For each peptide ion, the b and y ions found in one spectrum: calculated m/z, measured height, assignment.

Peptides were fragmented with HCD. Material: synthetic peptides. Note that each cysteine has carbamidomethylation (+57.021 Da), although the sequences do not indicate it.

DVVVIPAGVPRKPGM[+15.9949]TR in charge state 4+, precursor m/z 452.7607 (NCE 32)
Mz=175.119; int=4; ann=y1+
Mz=215.103; int=26; ann=b2+
Mz=276.167; int=1; ann=y2+
Mz=289.142; int=1; ann=y5++
Mz=314.171; int=9; ann=b3+
Mz=320.180; int=1; ann=y8+++
Mz=372.210; int=1; ann=y10+++
Mz=395.889; int=1; ann=y11+++
Mz=413.239; int=3; ann=b4+
Mz=428.240; int=85; ann=y12+++
Mz=465.934; int=3; ann=y13+++
Mz=479.766; int=10; ann=y8++
Mz=526.324; int=5; ann=b5+
Mz=529.300; int=1; ann=y9++
Mz=557.811; int=27; ann=y10++
Mz=577.276; int=1; ann=y5+
Mz=593.330; int=37; ann=y11++
Mz=641.856; int=100; ann=y12++
Mz=698.398; int=11; ann=y13++
Mz=705.371; int=1; ann=y6+
Mz=747.932; int=3; ann=y14++

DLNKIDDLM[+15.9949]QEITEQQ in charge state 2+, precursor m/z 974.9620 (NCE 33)
Mz=147.076; int=100; ann=y1+
Mz=229.118; int=22; ann=b2+
Mz=275.135; int=15; ann=y2+
Mz=343.161; int=11; ann=b3+
Mz=471.256; int=11; ann=b4+
Mz=584.340; int=16; ann=b5+
Mz=699.367; int=14; ann=b6+
Mz=814.394; int=14; ann=b7+
Mz=927.478; int=8; ann=b8+

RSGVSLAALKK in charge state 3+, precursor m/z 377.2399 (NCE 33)
Mz=147.113; int=18; ann=y1+
Mz=230.168; int=3; ann=y4++
Mz=244.135; int=4; ann=b5++
Mz=244.140; int=4; ann=b2+
Mz=265.687; int=5; ann=y5++
Mz=275.208; int=32; ann=y2+
Mz=301.162; int=26; ann=b3+
Mz=322.229; int=1; ann=y6++
Mz=365.745; int=1; ann=y7++
Mz=388.292; int=16; ann=y3+
Mz=400.230; int=38; ann=b4+
Mz=415.279; int=1; ann=y8++
Mz=459.329; int=26; ann=y4+
Mz=487.262; int=100; ann=b5+
Mz=530.366; int=48; ann=y5+
Mz=600.346; int=21; ann=b6+
Mz=671.383; int=4; ann=b7+
Mz=730.482; int=2; ann=y7+
Mz=742.421; int=2; ann=b8+

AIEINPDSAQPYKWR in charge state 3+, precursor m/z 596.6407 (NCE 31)
Mz=175.119; int=10; ann=y1+
Mz=185.128; int=67; ann=b2+
Mz=314.171; int=39; ann=b3+
Mz=361.198; int=15; ann=y2+
Mz=375.208; int=5; ann=y5++
Mz=427.255; int=3; ann=b4+
Mz=439.238; int=1; ann=y6++
Mz=474.756; int=1; ann=y7++
Mz=489.293; int=5; ann=y3+
Mz=518.272; int=17; ann=y8++
Mz=541.298; int=1; ann=b5+
Mz=575.786; int=8; ann=y9++
Mz=624.312; int=100; ann=y10++
Mz=652.357; int=3; ann=y4+
Mz=681.333; int=45; ann=y11++
Mz=737.875; int=12; ann=y12++
Mz=749.409; int=49; ann=y5+
Mz=802.397; int=22; ann=y13++
Mz=807.402; int=1; ann=b14++
Mz=858.939; int=1; ann=y14++
Mz=877.468; int=9; ann=y6+
Mz=948.505; int=6; ann=y7+
Mz=1035.537; int=11; ann=y8+
Mz=1150.564; int=5; ann=y9+
Mz=1247.617; int=18; ann=y10+
Mz=1361.660; int=2; ann=y11+

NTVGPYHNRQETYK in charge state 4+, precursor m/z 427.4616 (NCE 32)
Mz=147.113; int=42; ann=y1+
Mz=216.098; int=14; ann=b2+
Mz=310.176; int=15; ann=y2+
Mz=334.666; int=3; ann=y5++
Mz=359.181; int=8; ann=y8+++
Mz=411.224; int=12; ann=y3+
Mz=412.717; int=3; ann=y6++
Mz=413.535; int=7; ann=y9+++
Mz=445.886; int=52; ann=y10+++
Mz=464.893; int=100; ann=y11+++
Mz=469.738; int=32; ann=y7++
Mz=520.911; int=2; ann=b13+++
Mz=538.268; int=81; ann=y8++
Mz=540.266; int=4; ann=y4+
Mz=584.286; int=3; ann=b10++
Mz=619.799; int=60; ann=y9++
Mz=668.325; int=27; ann=y5+
Mz=668.326; int=27; ann=y10++
Mz=696.836; int=62; ann=y11++
Mz=746.371; int=2; ann=y12++
Mz=824.426; int=2; ann=y6+
Mz=938.469; int=9; ann=y7+
Mz=1075.528; int=5; ann=y8+
Mz=1238.591; int=2; ann=y9+

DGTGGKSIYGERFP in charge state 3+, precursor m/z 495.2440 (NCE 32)
Mz=116.071; int=24; ann=y1+
Mz=173.056; int=9; ann=b2+
Mz=263.139; int=3; ann=y2+
Mz=274.103; int=5; ann=b3+
Mz=384.687; int=11; ann=y6++
Mz=419.240; int=13; ann=y3+
Mz=516.241; int=4; ann=b6+
Mz=548.283; int=15; ann=y4+
Mz=548.793; int=4; ann=y9++
Mz=577.304; int=4; ann=y10++
Mz=603.273; int=9; ann=b7+
Mz=605.304; int=100; ann=y5+
Mz=605.814; int=20; ann=y11++
Mz=656.338; int=9; ann=y12++
Mz=716.357; int=8; ann=b8+
Mz=768.367; int=42; ann=y6+
Mz=881.452; int=5; ann=y7+
Mz=968.484; int=9; ann=y8+

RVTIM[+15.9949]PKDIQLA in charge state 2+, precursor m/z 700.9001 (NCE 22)
Mz=256.177; int=1; ann=b2+
Mz=331.198; int=8; ann=y3+
Mz=357.224; int=2; ann=b3+
Mz=444.282; int=5; ann=y4+
Mz=470.309; int=9; ann=b4+
Mz=479.263; int=3; ann=b8++
Mz=535.805; int=4; ann=b9++
Mz=559.309; int=3; ann=y5+
Mz=599.834; int=40; ann=b10++
Mz=617.344; int=48; ann=b5+
Mz=656.376; int=100; ann=b11++
Mz=714.397; int=2; ann=b6+
Mz=784.456; int=13; ann=y7+
Mz=842.492; int=10; ann=b7+
Mz=957.519; int=9; ann=b8+
Mz=1070.603; int=12; ann=b9+
Mz=1198.661; int=2; ann=b10+

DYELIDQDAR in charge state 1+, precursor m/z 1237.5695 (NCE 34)
Mz=175.119; int=21; ann=y1+
Mz=246.156; int=100; ann=y2+
Mz=279.098; int=11; ann=b2+
Mz=361.183; int=5; ann=y3+
Mz=408.140; int=38; ann=b3+
Mz=489.242; int=72; ann=y4+
Mz=521.224; int=21; ann=b4+
Mz=604.269; int=6; ann=y5+
Mz=634.308; int=5; ann=b5+
Mz=717.353; int=2; ann=y6+
Mz=749.335; int=1; ann=b6+
Mz=830.437; int=14; ann=y7+
Mz=877.394; int=1; ann=b7+
Mz=959.479; int=2; ann=y8+
Mz=992.421; int=1; ann=b8+
Mz=1122.543; int=37; ann=y9+

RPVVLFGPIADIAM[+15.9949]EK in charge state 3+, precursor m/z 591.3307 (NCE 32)
Mz=147.113; int=2; ann=y1+
Mz=254.161; int=1; ann=b2+
Mz=276.155; int=3; ann=y2+
Mz=283.195; int=2; ann=b5++
Mz=304.160; int=1; ann=y5++
Mz=353.230; int=2; ann=b3+
Mz=356.729; int=5; ann=b6++
Mz=385.240; int=13; ann=b7++
Mz=423.191; int=9; ann=y3+
Mz=433.766; int=6; ann=b8++
Mz=452.298; int=12; ann=b4+
Mz=453.734; int=1; ann=y8++
Mz=490.308; int=2; ann=b9++
Mz=494.228; int=18; ann=y4+
Mz=502.260; int=14; ann=y9++
Mz=525.827; int=1; ann=b10++
Mz=530.771; int=2; ann=y10++
Mz=565.382; int=34; ann=b5+
Mz=583.340; int=1; ann=b11++
Mz=607.312; int=14; ann=y5+
Mz=712.450; int=22; ann=b6+
Mz=722.339; int=26; ann=y6+
Mz=769.472; int=100; ann=b7+
Mz=793.376; int=47; ann=y7+
Mz=906.460; int=10; ann=y8+
Mz=979.609; int=4; ann=b9+
Mz=1003.513; int=5; ann=y9+
Mz=1060.534; int=4; ann=y10+
Mz=1165.673; int=5; ann=b11+
Mz=1207.603; int=1; ann=y11+

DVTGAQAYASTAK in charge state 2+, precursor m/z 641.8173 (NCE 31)
Mz=147.113; int=10; ann=y1+
Mz=215.103; int=100; ann=b2+
Mz=218.150; int=12; ann=y2+
Mz=316.150; int=27; ann=b3+
Mz=319.198; int=16; ann=y3+
Mz=320.669; int=2; ann=y6++
Mz=373.172; int=13; ann=b4+
Mz=406.230; int=33; ann=y4+
Mz=420.217; int=8; ann=y8++
Mz=444.209; int=16; ann=b5+
Mz=455.735; int=5; ann=y9++
Mz=477.267; int=35; ann=y5+
Mz=484.246; int=1; ann=y10++
Mz=534.770; int=23; ann=y11++
Mz=572.267; int=3; ann=b6+
Mz=584.304; int=1; ann=y12++
Mz=640.330; int=49; ann=y6+
Mz=643.305; int=4; ann=b7+
Mz=711.367; int=65; ann=y7+
Mz=806.368; int=1; ann=b8+
Mz=839.426; int=43; ann=y8+
Mz=877.405; int=1; ann=b9+
Mz=910.463; int=21; ann=y9+
Mz=967.484; int=51; ann=y10+
Mz=1068.532; int=46; ann=y11+